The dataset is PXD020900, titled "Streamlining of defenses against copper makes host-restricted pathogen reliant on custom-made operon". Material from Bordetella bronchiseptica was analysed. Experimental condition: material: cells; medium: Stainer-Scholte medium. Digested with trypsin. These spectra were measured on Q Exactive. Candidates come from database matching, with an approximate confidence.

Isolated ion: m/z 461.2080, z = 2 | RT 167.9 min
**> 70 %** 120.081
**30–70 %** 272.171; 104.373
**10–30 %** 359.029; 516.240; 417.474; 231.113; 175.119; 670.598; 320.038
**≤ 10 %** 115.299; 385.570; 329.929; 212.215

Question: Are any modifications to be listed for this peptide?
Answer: Yes, the peptide is modified: cyclisation to pyroglutamate on the N-terminus.

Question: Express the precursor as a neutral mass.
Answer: The value is 920.401 Da, the product of (m/z − 1.00728) and 2.

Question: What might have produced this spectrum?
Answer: [Gln->pyro-Glu]-QFFDEPR (0.99)

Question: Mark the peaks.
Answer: y1 +R (175.12); y2 +P (272.17); y4 +DE (516.24); a2 (231.11); immonium F (120.08)

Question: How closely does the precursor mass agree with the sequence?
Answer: Theory gives m/z 461.2087; the error is then -1.5 ppm.